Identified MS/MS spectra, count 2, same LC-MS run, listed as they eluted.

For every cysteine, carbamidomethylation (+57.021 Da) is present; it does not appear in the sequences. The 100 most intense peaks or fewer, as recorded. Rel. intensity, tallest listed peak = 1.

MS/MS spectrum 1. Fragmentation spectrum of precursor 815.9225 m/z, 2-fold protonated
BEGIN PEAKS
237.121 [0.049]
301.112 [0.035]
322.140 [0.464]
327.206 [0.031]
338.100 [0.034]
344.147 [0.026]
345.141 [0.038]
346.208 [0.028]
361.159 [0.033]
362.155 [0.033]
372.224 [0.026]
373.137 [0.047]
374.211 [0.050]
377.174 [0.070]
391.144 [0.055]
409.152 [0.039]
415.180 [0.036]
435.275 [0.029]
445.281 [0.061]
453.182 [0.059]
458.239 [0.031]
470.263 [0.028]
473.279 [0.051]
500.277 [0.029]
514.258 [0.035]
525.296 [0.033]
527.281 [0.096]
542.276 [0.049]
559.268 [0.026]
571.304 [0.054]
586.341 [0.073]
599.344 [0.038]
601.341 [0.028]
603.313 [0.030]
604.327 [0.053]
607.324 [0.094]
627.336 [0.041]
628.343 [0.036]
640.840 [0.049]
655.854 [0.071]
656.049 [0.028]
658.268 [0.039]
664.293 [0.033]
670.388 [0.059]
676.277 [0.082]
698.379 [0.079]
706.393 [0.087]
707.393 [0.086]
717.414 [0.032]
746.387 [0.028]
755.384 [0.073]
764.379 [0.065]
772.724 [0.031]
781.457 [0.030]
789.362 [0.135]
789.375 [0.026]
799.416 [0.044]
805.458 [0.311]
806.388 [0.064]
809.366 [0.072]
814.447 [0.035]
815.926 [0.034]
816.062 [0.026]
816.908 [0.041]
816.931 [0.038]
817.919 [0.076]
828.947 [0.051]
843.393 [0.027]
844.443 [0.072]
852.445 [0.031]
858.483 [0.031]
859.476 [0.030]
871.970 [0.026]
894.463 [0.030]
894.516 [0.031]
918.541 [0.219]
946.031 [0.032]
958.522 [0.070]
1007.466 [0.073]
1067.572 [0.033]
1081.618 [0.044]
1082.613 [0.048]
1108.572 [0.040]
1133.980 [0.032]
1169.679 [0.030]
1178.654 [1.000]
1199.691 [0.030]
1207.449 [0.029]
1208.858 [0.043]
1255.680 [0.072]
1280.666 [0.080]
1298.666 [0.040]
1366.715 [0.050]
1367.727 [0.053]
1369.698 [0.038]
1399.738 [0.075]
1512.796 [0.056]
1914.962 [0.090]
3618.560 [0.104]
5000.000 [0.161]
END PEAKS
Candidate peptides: {"TYGMPYIVVGDLFR": 0.99}
Bond coverage: 9 of 13
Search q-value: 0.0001
Peak annotations: 237.12 (a2+); 322.14 (b3+); 374.21 (int(PYI)); 435.28 (y3+); 453.18 (b4+); 473.28 (int(PYIV)); 607.32 (y5+); 706.39 (y6+); 805.46 (y7+); 815.93 (prec++); 918.54 (y8+); 1081.62 (y9+); 1082.61 (y9+ iso1); 1178.65 (y10+); 1366.72 (y12+); 1367.73 (y12+ iso1)

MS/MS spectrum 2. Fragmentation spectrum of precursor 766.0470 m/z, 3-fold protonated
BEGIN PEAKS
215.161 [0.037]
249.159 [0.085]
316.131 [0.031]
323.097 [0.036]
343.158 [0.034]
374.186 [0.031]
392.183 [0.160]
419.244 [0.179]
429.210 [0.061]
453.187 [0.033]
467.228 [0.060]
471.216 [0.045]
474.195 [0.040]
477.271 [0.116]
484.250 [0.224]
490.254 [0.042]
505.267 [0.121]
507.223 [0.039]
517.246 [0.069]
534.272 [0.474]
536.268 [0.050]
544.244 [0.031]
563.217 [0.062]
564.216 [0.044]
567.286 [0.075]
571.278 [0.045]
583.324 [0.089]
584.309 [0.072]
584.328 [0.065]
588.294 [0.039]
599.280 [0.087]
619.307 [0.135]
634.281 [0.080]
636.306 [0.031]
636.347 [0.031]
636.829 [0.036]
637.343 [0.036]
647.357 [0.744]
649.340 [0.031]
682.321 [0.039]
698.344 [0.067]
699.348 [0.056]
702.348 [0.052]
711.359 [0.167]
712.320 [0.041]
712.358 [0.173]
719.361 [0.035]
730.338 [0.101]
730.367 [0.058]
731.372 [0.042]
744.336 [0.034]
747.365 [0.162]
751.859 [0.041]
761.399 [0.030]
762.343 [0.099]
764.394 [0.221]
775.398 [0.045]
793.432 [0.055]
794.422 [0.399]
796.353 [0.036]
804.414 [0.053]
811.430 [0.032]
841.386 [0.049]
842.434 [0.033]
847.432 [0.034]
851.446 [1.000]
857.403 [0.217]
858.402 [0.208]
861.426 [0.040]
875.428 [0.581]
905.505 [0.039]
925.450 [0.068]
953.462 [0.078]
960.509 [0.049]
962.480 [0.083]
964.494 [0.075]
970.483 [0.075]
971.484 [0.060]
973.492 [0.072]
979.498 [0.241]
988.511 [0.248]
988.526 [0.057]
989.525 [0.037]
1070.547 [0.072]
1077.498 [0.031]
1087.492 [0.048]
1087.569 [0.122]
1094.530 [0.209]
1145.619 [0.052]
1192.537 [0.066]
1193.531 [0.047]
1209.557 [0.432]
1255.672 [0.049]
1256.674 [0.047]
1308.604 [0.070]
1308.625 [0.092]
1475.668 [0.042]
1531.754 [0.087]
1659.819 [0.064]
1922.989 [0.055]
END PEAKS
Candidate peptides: {"LYDINQQLVDDQGFLDMLR": 0.99}
Bond coverage: 14 of 18
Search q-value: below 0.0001
Peak annotations: 249.16 (a2+); 392.18 (b3+); 419.24 (y3+); 477.27 (a4+); 484.25 (int(INQQ)); 490.25 (y8++); 505.27 (b4+); 517.25 (y4-NH3+); 534.27 (y4+); 619.31 (b5+); 647.36 (y5+); 702.35 (y12-H2O++); 711.36 (y12++); 730.34 (b6-NH3+); 747.37 (b6+); 775.40 (y13++); 794.42 (y6+); 847.43 (a7+); 851.45 (y7+); 857.40 (b7-H2O+); 858.40 (b7-H2O+ iso1); 875.43 (b7+); 960.51 (a8+); 962.48 (y8-NH3+); 970.48 (b8-H2O+); 971.48 (b8-H2O+ iso1); 979.50 (y8+); 988.51 (b8+); 1070.55 (b9-NH3+); 1077.50 (y9-NH3+); 1087.57 (b9+); 1094.53 (y9+); 1192.54 (y10-NH3+); 1193.53 (y10-NH3+ iso1); 1209.56 (y10+); 1308.63 (y11+); 1531.75 (y13-H2O+); 1659.82 (y14-H2O+)

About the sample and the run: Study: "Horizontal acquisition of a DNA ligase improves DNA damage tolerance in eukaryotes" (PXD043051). This sample is of Adineta vaga origin. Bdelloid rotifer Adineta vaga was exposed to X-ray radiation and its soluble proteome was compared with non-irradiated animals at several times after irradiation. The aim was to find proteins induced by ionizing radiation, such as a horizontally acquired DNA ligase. Proteolysis: trypsin. Data acquired on timsTOF Pro.